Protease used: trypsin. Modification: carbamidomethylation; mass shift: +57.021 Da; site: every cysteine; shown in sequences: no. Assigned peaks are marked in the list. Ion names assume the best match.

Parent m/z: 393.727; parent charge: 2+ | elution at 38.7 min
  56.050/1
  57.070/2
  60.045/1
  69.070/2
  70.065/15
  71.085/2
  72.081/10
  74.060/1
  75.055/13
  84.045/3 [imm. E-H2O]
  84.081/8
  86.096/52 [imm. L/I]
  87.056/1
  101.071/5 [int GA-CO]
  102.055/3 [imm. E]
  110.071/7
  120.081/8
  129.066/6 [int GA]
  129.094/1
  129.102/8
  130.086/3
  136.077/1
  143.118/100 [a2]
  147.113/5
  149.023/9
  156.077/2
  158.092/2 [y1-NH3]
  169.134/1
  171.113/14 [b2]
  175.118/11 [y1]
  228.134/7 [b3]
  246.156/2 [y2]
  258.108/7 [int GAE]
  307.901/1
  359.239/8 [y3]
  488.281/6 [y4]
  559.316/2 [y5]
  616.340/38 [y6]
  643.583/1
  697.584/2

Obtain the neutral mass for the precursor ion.
Evaluating 2 × (m/z − 1.00728) gives 785.439 Da.

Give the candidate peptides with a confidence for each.
GIGAEIAR (very strong)